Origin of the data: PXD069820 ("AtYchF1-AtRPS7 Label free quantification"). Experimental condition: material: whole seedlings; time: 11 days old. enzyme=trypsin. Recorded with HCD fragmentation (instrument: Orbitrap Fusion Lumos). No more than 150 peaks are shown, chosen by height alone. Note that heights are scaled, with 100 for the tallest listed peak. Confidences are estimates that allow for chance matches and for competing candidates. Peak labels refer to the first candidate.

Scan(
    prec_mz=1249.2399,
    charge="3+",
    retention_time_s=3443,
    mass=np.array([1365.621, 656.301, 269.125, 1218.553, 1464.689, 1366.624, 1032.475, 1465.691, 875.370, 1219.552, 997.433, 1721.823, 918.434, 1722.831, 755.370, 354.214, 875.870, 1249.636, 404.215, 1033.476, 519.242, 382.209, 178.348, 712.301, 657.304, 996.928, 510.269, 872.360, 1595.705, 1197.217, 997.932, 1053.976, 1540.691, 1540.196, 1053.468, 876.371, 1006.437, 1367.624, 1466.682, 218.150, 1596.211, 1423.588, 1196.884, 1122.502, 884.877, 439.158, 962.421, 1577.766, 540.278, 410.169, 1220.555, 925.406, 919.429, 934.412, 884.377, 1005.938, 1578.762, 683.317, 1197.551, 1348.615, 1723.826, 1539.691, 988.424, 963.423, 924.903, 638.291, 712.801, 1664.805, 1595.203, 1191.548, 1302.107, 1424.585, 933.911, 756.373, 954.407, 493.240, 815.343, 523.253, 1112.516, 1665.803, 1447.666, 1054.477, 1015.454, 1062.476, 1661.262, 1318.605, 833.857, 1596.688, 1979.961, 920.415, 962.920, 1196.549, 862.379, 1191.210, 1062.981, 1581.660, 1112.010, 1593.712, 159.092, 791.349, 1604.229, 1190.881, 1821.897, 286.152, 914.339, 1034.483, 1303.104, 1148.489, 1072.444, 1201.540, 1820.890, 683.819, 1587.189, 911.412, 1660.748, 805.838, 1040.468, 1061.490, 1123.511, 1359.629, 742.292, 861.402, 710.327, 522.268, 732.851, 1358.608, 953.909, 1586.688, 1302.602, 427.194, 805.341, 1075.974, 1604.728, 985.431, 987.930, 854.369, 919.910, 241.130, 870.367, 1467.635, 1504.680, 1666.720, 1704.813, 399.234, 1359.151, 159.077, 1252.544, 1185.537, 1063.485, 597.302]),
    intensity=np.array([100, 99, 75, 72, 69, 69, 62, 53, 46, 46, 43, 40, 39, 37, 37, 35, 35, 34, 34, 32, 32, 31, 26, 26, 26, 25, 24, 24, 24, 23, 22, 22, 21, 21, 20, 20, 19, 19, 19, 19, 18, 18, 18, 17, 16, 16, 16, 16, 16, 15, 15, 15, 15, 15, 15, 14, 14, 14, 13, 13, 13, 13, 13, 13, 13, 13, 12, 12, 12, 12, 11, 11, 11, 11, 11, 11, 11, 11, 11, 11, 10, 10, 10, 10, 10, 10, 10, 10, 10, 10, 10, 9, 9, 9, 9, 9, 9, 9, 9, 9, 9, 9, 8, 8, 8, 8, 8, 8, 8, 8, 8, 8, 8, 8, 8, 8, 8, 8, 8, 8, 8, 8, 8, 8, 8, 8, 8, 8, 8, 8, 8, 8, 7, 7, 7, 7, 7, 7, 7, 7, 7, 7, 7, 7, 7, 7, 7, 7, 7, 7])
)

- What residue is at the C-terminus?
  K = lysine.

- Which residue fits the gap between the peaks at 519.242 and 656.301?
  The distance between the peaks is 137.059, which fits the residue mass of histidine (H), 137.059.

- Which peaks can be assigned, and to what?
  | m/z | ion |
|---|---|
| 218.15 | y2 |
| 404.22 | y4 |
| 519.24 | y5 |
| 656.30 | y6 |
| 918.43 | y8 |
| 1032.48 | y9 |
| 1218.55 | y10 |
| 1365.62 | y11 |
| 683.32 | y11²⁺ |
| 1464.69 | y12 |
| 732.85 | y12²⁺ |
| 1577.77 | y13 |
| 1664.81 | y14 |
| 1721.82 | y15 |
| 1820.89 | y16 |
| 1302.11 | y23²⁺ |
| 1539.69 | y27²⁺ |
| 1196.55 | y32³⁺ |
| 159.08 | b2 |
| 427.19 | b5 |
| 540.28 | b6 |
| 755.37 | b8 |
| 1581.66 | b15 |
| 884.38 | b16²⁺ |
| 638.29 | y6-H2O |
| 1015.45 | y9-NH3 |
| 1201.54 | y10-NH3 |
| 1447.67 | y12-NH3 |
| 1704.81 | y15-NH3 |
| 1595.20 | y28-NH3²⁺ |
| 410.17 | b5-NH3 |
| 522.27 | b6-H2O |
| 523.25 | b6-NH3 |
| 875.37 | b16-H2O²⁺ |
| 954.41 | b18-H2O²⁺ |
| 1075.97 | b21-H2O²⁺ |
| 269.13 | int PGN |
| 382.21 | int PGNI |
| 439.16 | int HEGD |
| 510.27 | int PGNIQ |
| 597.30 | int PGNIQS |
| 159.09 | imm. W |
| 657.30 | y6+i |
| 683.82 | y11²⁺+i |
| 756.37 | b8+i |
| 875.87 | b16-H2O²⁺+i |
| 876.37 | b16-H2O²⁺+2i |
| 884.88 | b16²⁺+i |
| 919.43 | y8+i |
| 1033.48 | y9+i |
| 1034.48 | y9+2i |
| 1196.88 | y32³⁺+i |
| 1197.22 | y32³⁺+2i |
| 1197.55 | y32³⁺+3i |
| 1219.55 | y10+i |
| 1220.56 | y10+2i |
| 1302.60 | y23²⁺+i |
| 1303.10 | y23²⁺+2i |
| 1366.62 | y11+i |
| 1367.62 | y11+2i |
| 1465.69 | y12+i |
| 1466.68 | y12+2i |
| 1540.20 | y27²⁺+i |
| 1540.69 | y27²⁺+2i |
| 1578.76 | y13+i |
| 1595.71 | y28-NH3²⁺+i |
| 1596.21 | y28-NH3²⁺+2i |
| 1665.80 | y14+i |
| 1722.83 | y15+i |
| 1723.83 | y15+2i |
| 1821.90 | y16+i |

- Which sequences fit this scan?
  ASPGNIQSC[Carbamidomethyl]DLHEGDWGTVGSIVFWNYVHDGEAK 99%